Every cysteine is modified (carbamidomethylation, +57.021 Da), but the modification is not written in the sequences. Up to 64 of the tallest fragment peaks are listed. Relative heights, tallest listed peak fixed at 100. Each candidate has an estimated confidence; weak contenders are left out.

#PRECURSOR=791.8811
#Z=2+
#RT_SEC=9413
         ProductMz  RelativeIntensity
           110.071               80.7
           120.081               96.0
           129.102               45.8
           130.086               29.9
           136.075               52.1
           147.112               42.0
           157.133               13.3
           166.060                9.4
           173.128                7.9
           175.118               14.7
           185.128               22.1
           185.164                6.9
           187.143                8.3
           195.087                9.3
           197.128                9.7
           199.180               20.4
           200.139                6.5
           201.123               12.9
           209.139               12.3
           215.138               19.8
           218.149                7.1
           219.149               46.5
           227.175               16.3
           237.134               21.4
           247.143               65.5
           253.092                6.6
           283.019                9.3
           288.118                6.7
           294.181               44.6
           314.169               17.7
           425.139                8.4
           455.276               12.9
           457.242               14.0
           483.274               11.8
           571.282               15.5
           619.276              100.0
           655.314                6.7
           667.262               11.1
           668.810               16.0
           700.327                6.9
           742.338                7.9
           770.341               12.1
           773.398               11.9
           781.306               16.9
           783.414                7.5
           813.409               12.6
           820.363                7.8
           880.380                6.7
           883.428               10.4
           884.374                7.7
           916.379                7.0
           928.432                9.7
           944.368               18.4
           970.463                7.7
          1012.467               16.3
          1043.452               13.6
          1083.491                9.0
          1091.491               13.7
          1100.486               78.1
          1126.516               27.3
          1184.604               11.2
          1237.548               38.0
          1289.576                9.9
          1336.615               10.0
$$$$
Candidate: VFVHGDDLENYFK, probability 0.99
Modified residues: none
Calculated monoisotopic mass: 1581.7464 Da
Precursor error: +0.8 ppm
Bonds covered: 12 of 12
Protein match: Cellular retinaldehyde-binding protein b (rlbp1b, Q6P027)
Measured neutral mass: 1581.748 Da
Stretches of unproven order: none
Assignments:
619.276 y10²⁺
120.081 imm F
110.071 imm H
1100.486 y9
247.143 b2
136.075 imm Y
219.149 a2
129.102 y1-H2O
294.181 y2
147.112 y1
1237.548 y10
130.086 y1-NH3
1126.516 b10
237.134 internal VH
1012.467 b9
668.810 y11²⁺
571.282 y4
457.242 y3
1043.452 y8
455.276 a4
813.409 y6
209.139 internal VH-CO
770.341 b7
483.274 b4
883.428 b8
1336.615 y11
1289.576 b11
928.432 y7
195.087 internal HG
425.139 internal HGDD
742.338 y12²⁺
700.327 y5
655.314 b6

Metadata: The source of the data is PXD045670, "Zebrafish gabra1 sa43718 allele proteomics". Organism(s): Danio rerio. Sample conditions: material: whole brain homogenate. Cleaved with trypsin. Instrument | Q Exactive.